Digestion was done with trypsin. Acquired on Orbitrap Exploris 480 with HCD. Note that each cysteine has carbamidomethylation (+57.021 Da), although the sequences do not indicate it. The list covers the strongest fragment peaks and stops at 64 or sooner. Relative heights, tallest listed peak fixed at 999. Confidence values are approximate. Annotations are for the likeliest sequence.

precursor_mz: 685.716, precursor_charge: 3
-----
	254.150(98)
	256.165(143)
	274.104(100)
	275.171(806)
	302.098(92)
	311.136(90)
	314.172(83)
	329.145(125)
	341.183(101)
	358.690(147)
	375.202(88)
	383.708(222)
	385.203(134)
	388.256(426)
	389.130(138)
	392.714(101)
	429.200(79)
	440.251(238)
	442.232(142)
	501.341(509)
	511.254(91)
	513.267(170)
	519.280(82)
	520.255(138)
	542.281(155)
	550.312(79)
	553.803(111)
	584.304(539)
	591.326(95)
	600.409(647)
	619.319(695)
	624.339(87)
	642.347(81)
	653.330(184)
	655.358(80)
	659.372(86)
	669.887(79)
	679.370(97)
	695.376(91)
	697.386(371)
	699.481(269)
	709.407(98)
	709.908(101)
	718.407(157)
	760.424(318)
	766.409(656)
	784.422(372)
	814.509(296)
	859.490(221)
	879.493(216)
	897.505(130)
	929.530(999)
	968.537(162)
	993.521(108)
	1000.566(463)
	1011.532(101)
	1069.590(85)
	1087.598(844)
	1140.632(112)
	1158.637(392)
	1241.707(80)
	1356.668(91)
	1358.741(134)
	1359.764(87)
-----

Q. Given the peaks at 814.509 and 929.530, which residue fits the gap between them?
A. Here the gap is 115.021, a match for aspartate (D) with its residue mass of 115.027.

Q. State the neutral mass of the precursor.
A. Using (m/z − 1.00728) × 3, the mass is 2054.126 Da.

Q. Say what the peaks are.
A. 275.171 -> y3 | 388.256 -> y4 | 501.341 -> y5 | 600.409 -> y6 | 699.481 -> y7 | 814.509 -> y8 | 929.530 -> y9 | 1000.566 -> y10 | 1087.598 -> y11 | 1158.637 -> y12 | 1358.741 -> y14 | 256.165 -> b3 | 385.203 -> b4 | 513.267 -> b5 | 584.304 -> b6 | 697.386 -> b7 | 784.422 -> b8 | 897.505 -> b9 | 968.537 -> b10 | 1356.668 -> b14 | 1069.590 -> y11-H2O | 1140.632 -> y12-H2O | 679.370 -> b7-H2O | 766.409 -> b8-H2O | 879.493 -> b9-H2O | 274.104 -> int(SAD) | 302.098 -> int(ADD) | 311.136 -> int(EQA-H2O) | 314.172 -> int(AIE) | 329.145 -> int(EQA) | 389.130 -> int(SADD) | 429.200 -> int(DDVV) | 442.232 -> int(AIEQ)

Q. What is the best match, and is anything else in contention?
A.
1) AAIEQAISLASADDVVLIAGK, 99%
Apparently also in the isolation window: RTDFVPPPTLAVTEELLR (3+), giving 520.255 -> b4 | 619.319 -> b5 | 659.372 -> y5 | 760.424 -> y6 | 859.490 -> y7 | 1011.532 -> b9 | 1241.707 -> y11